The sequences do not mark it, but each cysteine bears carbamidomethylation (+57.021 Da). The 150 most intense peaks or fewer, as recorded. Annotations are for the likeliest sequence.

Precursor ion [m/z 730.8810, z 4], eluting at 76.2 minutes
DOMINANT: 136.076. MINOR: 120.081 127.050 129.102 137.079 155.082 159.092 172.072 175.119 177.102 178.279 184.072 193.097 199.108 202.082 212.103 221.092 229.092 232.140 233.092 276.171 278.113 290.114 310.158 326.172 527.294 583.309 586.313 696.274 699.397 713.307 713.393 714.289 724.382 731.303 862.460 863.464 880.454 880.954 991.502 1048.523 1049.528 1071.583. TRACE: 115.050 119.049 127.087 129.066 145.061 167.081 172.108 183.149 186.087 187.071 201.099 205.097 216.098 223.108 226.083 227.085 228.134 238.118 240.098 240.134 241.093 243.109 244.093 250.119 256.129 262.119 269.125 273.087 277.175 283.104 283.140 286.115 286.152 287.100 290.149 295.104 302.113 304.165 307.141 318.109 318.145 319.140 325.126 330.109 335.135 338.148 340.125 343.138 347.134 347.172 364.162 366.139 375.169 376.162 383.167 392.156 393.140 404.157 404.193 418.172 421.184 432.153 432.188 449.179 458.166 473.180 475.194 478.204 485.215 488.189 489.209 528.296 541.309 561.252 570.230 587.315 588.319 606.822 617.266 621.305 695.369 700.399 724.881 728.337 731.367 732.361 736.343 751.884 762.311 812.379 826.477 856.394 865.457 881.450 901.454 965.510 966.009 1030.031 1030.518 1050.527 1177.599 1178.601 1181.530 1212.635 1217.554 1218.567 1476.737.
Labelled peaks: 136.076 [imm Y], 699.397 [y4+], 1048.523 [y7+], 586.313 [y3+], 862.460 [y5+], 232.140 [y2+], 137.079 [imm Y M+1], 880.454 [b17++], 880.954 [b17++ M+1], 1049.528 [y7+ M+1], 583.309 [b5+], 326.172 [int PLD], 175.119 [y1+], 724.382 [b13++], 863.464 [y5+ M+1], 991.502 [y6+], 1030.518 [y7-H2O+], 256.129 [int PSA], 724.881 [b13++ M+1], 587.315 [y3+ M+1], 700.399 [y4+ M+1], 1030.031 [b20++], 240.134 [b2-H2O+], 1050.527 [y7+ M+2], 966.009 [b19++ M+1], 881.450 [b17++ M+2], 228.134 [int GLG], 216.098 [int SAG], 588.319 [y3+ M+2], 238.118 [int PSA-H2O], 965.510 [b19++]
Hits:
  KEPLDPSQRPLGEPSAGLGEYLK[Biotin]GR (prob. 40%)
  anything else (prob. 60%)
Observed mass: 2919.495 Da

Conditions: The sample is from Mus musculus. The protease here was trypsin. The instrument in this experiment was LTQ Orbitrap; ions were fragmented by HCD.